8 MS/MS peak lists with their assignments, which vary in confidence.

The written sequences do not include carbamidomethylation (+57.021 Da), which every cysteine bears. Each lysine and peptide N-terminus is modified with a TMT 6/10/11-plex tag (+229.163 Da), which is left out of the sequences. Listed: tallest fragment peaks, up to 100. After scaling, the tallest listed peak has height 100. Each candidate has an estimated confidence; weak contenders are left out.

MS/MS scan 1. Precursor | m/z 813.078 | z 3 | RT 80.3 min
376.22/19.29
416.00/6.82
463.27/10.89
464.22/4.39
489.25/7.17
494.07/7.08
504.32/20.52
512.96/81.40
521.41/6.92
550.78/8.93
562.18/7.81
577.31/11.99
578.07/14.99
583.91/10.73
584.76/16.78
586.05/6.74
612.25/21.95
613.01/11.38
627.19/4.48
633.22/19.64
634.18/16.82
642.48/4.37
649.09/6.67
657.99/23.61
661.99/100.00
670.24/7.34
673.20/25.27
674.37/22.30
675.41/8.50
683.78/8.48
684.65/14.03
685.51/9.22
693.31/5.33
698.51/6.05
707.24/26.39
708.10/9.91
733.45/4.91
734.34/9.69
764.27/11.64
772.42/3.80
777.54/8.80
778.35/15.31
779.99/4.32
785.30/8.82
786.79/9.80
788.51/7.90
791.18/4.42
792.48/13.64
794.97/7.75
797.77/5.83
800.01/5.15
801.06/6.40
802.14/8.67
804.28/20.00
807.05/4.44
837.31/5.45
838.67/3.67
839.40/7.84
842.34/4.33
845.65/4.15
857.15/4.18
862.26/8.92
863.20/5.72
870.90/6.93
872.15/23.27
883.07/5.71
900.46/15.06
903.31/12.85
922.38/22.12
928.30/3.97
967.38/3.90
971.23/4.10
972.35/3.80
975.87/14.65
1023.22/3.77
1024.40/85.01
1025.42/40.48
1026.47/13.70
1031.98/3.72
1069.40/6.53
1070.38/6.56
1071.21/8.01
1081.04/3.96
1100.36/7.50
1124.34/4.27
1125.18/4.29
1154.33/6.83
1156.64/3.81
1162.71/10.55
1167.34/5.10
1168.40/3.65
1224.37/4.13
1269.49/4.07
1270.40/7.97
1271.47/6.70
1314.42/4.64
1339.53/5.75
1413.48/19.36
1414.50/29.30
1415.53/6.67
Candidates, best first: {"YLEVQYECVPYMEQK": "firm, 99%"}
Monoisotopic mass: 2436.2111 Da
Intensity explained: 31%
Ion assignments:
1024.40: y6
512.96: y6^2
707.24: b9^2 or y9^2
657.99: b8^2
504.32: y2
633.22: y3
1413.48: b9
376.22: y1
578.07: b7^2
903.31: b12^2
764.27: y4
734.34: b4
862.26: b5
562.18: y7^2
863.20: b5 M+1
837.31: b11^2
1314.42: b8
967.38: b13^2

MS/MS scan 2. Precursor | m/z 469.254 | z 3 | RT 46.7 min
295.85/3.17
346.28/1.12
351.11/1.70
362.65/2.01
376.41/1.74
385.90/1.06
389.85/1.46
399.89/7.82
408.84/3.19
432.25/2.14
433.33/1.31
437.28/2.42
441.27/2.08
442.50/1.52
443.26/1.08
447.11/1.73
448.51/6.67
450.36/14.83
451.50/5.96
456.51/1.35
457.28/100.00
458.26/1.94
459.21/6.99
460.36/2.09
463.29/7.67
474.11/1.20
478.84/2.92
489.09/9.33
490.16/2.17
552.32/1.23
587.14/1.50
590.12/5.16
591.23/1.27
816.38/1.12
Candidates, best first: {"GIIDSTTGEQR": "good, 90%"}
Monoisotopic mass: 1404.7412 Da
Intensity explained: 28%
Ion assignments:
450.36: b7-H2O^2
489.09: y4
463.29: parent-H2O^3
459.21: b7^2
590.12: y5
408.84: b6^2
295.85: y5^2
478.84: b8-H2O^2
490.16: y4 M+1
432.25: y3
591.23: y5 M+1

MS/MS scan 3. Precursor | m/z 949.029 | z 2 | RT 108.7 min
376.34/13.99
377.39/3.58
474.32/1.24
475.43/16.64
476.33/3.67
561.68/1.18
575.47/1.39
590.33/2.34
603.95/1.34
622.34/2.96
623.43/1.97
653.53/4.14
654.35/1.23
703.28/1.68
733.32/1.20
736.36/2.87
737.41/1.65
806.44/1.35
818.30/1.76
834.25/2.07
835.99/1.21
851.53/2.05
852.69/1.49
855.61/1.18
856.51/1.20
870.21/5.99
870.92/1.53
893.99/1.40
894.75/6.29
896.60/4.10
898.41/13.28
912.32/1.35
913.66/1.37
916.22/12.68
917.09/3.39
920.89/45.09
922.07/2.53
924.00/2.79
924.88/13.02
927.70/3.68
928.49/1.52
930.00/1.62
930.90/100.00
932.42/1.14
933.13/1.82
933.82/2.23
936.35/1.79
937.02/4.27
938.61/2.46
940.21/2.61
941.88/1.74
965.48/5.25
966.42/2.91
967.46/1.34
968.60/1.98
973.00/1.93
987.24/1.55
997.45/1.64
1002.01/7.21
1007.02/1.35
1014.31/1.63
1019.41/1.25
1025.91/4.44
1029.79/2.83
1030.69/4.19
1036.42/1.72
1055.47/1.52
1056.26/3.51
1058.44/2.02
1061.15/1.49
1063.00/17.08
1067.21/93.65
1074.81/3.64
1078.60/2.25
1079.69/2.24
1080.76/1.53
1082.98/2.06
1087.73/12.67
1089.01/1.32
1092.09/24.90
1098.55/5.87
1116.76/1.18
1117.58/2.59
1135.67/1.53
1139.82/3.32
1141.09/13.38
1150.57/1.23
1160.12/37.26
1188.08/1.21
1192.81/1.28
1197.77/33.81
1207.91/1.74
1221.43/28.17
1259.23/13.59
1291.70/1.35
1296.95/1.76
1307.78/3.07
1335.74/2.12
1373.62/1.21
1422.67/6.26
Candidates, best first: {"TQFTVCILDDVK": "good, 90%"}
Monoisotopic mass: 1896.0432 Da
Intensity explained: 8%
Ion assignments:
475.43: y2
376.34: y1
1422.67: b10
476.33: y2 M+1
377.39: y1 M+1
1307.78: b9
940.21: parent-H2O^2
938.61: a6
590.33: y3

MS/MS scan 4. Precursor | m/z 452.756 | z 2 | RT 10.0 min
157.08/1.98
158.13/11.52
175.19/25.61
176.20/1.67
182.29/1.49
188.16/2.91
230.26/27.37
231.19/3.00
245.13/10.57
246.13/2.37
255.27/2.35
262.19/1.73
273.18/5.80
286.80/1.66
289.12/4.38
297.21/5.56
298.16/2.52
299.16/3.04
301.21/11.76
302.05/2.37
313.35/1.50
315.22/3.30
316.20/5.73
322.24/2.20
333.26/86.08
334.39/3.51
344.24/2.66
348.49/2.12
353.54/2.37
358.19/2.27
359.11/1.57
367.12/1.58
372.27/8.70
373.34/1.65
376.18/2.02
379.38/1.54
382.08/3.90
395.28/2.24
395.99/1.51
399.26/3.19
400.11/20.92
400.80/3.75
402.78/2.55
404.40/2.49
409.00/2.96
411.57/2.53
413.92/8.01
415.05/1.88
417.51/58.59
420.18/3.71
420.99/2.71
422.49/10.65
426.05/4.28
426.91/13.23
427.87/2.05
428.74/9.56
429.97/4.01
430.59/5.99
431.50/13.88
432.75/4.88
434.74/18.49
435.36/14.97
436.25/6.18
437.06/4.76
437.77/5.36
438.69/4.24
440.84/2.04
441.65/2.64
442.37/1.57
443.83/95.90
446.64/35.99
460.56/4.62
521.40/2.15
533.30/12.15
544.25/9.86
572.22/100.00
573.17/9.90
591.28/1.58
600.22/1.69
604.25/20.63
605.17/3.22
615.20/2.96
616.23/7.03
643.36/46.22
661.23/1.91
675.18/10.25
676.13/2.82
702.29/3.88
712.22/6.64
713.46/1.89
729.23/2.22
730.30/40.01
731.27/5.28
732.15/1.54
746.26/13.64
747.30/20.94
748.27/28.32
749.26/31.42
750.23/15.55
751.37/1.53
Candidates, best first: {"AAAEASR": "good, 95%"}
Monoisotopic mass: 903.4977 Da
Intensity explained: 48%
Ion assignments:
572.22: b4
443.83: parent-H2O^2
333.26: y3
643.36: b5
730.30: b6
175.19: y1
604.25: y6
533.30: y5
301.21: b1
158.13: y1-NH3
245.13: y2-NH3
573.17: b4 M+1
372.27: b2
273.18: a1
316.20: y3-NH3
731.27: b6 M+1
315.22: y3-H2O
605.17: y6 M+1
344.24: a2
373.34: b2 M+1

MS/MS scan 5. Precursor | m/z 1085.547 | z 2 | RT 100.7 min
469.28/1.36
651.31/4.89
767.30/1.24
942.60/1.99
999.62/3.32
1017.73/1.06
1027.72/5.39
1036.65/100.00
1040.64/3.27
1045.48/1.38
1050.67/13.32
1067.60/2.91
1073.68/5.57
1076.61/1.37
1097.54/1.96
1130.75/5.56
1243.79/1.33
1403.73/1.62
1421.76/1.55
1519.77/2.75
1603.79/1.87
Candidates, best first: {"AVS[+79.9663]AECLGPPLDSSTK": "good, 90%"}
Monoisotopic mass: 2169.0794 Da
Intensity explained: 81%
Ion assignments:
1036.65: parent-H3PO4^2
1073.68: y8
1130.75: y9
651.31: y4
999.62: b8-H3PO4
1040.64: b7
1519.77: b12
942.60: b7-H3PO4
1097.54: b8
1421.76: b12-H3PO4
469.28: b3-H3PO4

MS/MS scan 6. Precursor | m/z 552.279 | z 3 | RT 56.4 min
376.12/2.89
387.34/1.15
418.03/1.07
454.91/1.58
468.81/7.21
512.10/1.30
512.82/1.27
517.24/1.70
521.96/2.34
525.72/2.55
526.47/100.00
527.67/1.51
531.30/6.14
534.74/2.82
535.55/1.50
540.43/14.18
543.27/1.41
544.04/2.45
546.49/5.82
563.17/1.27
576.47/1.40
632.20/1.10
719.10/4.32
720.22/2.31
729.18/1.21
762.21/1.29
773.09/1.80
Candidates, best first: {"SLDNNYSTLNER": "good, 90%"}
Monoisotopic mass: 1653.8161 Da
Intensity explained: 8%
Ion assignments:
468.81: b6^2
719.10: y6
720.22: y6 M+1

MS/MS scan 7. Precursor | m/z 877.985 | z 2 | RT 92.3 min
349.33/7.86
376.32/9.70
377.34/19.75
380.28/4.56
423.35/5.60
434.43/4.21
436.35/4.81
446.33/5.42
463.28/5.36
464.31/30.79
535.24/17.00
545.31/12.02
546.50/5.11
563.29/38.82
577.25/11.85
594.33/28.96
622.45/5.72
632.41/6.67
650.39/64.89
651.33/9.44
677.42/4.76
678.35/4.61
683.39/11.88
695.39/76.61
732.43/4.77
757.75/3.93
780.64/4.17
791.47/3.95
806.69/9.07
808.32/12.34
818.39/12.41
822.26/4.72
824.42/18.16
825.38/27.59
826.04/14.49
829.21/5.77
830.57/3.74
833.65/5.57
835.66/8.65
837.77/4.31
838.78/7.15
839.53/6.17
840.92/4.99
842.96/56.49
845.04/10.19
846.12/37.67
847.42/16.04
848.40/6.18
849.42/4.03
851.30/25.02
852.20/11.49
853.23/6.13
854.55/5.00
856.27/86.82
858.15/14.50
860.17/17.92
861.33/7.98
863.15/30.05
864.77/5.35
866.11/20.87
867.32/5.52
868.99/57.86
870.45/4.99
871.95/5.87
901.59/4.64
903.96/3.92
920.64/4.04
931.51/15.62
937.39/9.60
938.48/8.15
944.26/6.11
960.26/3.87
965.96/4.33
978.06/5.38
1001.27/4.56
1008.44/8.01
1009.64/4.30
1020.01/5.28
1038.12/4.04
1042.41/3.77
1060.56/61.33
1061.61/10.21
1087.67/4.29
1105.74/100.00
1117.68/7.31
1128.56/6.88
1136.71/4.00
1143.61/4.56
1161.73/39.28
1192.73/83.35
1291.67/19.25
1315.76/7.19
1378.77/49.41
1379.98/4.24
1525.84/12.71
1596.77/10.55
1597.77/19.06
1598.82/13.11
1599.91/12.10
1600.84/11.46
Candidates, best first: {"FSVSPALETPGPPAR": "firm, 99%"}
Monoisotopic mass: 1753.9566 Da
Intensity explained: 55%
Ion assignments:
1105.74: y11
1192.73: y12
695.39: y7
650.39: b4
1060.56: b8
868.99: parent-H2O^2
1378.77: y14
1161.73: b9
563.29: b3
464.31: b2
594.33: y6
377.34: b1
1291.67: y13
824.42: y8
535.24: a3
931.51: b7
818.39: b6
545.31: b3-H2O
577.25: y6-NH3
1061.61: b8 M+1
937.39: y9
651.33: b4 M+1
1008.44: y10
349.33: a1
1315.76: b11
632.41: b4-H2O
622.45: a4
423.35: y4-NH3
446.33: b2-H2O
546.50: b3-H2O M+1
436.35: a2
677.42: y7-H2O
1143.61: b9-H2O
1087.67: y11-H2O

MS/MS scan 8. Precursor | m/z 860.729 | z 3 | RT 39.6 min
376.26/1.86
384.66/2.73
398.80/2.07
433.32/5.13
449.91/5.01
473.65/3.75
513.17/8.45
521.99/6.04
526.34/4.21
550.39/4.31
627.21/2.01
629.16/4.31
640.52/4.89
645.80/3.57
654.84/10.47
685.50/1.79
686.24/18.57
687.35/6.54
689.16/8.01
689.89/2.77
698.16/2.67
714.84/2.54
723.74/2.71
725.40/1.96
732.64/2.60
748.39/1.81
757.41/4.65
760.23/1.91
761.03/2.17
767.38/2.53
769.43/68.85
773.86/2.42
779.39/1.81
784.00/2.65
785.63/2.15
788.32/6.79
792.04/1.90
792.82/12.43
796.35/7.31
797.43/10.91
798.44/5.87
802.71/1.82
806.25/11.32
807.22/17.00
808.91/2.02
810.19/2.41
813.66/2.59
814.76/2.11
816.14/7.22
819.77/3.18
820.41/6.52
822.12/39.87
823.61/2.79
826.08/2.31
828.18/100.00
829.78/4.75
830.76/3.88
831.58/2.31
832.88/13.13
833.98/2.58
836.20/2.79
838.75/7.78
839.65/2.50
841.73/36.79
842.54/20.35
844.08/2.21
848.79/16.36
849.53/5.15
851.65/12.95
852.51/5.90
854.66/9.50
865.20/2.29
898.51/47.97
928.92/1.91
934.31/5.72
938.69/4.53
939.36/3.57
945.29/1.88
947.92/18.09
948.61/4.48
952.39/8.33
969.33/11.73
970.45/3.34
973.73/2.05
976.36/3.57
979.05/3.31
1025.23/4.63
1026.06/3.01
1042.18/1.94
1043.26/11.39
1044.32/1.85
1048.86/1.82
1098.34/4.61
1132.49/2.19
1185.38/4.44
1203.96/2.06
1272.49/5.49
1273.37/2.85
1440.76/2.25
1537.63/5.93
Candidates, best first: {"RAS[+79.9663]TASCPPASSEAPDGPTNAAR": "fair, 80%", "RAST[+79.9663]ASCPPASSEAPDGPTNAAR": "speculative, 15%"}
The doubt is over which residue is modified.
Ion assignments, taking the likeliest candidate:
828.18: parent-H3PO4^3
769.43: y16^2
898.51: y9
841.73: b14^2
686.24: y7
947.92: b16^2
832.88: b14-H2O^2
792.82: b14-H3PO4^2
969.33: y10
1043.26: b7
806.25: b13^2
797.43: b13-H2O^2
654.84: b10^2
854.66: parent-H2O^3
952.39: y10-NH3
689.16: b11-H2O^2
796.35: b5
687.35: y7 M+1
1537.63: y16
1272.49: y13
757.41: b13-H3PO4^2
1185.38: y12
629.16: y6
526.34: b3-H3PO4
970.45: y10 M+1
979.05: y20^2
1273.37: y13 M+1
1132.49: b20^2
627.21: b4-H3PO4
945.29: b7-H3PO4
1044.32: b7 M+1

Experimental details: The material is from Mus musculus. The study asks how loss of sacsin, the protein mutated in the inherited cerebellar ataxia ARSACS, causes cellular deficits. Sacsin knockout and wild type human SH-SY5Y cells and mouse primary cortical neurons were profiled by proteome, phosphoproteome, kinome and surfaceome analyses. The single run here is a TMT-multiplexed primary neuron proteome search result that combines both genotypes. Protease used: trypsin. The spectra were recorded with CID fragmentation. MS2 resolution: low (0.5 m/z tolerance).